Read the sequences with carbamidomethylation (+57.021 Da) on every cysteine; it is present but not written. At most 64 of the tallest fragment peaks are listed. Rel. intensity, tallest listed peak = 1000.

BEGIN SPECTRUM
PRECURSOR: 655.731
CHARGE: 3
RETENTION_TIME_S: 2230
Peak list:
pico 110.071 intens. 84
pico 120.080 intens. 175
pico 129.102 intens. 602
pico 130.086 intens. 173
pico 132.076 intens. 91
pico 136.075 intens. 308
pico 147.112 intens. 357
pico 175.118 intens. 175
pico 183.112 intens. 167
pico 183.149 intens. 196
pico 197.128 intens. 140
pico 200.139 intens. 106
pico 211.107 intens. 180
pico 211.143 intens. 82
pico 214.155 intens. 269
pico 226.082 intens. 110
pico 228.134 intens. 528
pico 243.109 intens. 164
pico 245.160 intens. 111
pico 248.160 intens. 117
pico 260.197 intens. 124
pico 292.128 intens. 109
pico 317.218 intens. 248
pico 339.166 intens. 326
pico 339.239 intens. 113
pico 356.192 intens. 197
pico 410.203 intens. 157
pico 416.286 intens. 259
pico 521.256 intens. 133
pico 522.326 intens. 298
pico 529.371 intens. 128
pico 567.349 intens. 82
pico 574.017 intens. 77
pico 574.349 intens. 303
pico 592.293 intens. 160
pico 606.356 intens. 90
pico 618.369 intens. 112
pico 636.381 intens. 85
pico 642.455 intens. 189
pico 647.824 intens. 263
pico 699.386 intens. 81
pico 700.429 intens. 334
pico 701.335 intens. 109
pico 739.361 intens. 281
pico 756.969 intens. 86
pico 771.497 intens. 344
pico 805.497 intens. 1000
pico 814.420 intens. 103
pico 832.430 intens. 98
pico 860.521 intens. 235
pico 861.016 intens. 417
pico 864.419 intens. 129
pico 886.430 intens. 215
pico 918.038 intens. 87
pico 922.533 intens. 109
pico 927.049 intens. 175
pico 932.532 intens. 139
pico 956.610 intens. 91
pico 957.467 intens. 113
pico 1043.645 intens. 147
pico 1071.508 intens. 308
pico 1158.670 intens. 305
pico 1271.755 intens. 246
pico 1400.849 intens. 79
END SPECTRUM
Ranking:
  LNQPIKIDSGKELIVGIK - 99%
Modified residues: none
Elemental formula: C89H157N23O26
Calculated mass: 1964.1670 Da
Bond coverage: 15 of 17
Neutral mass: 1964.171 Da
Stretches of unproven order: L1-N2, G10-K11
Fragment ions: y15++ at 805.497, y1-H2O at 129.102, b2 at 228.134, y16-NH3++ at 861.016, y1 at 147.112, y7 at 771.497, y13++ at 700.429, b3-NH3 at 339.166, y11 at 1158.670, y10++ at 522.326, y4 at 416.286, y3 at 317.218, y12 at 1271.755, y16-H2O++ at 860.521, b3 at 356.192, int. PI-CO at 183.149, y6 at 642.455, b2-NH3 at 211.107, y1-NH3 at 130.086, int. NQ at 243.109, y10 at 1043.645, y5 at 529.371, y2 at 260.197, int. PIK at 339.239, b8 at 922.533, a2 at 200.139, y9 at 956.610, y17-NH3++ at 918.038, y14++ at 756.969, y12++ at 636.381, int. PI at 211.143, int. PIKID at 567.349

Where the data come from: Species sampled: Prevotella intermedia ATCC 25611 = DSM 20706. Sample details: strain: ATCC 25611; medium: brain-heart infusion and tryptic soy broth with hemin, vitamin K and cysteine; time: 24 h growth. enzyme=trypsin. Acquisition was done on Orbitrap Fusion Lumos.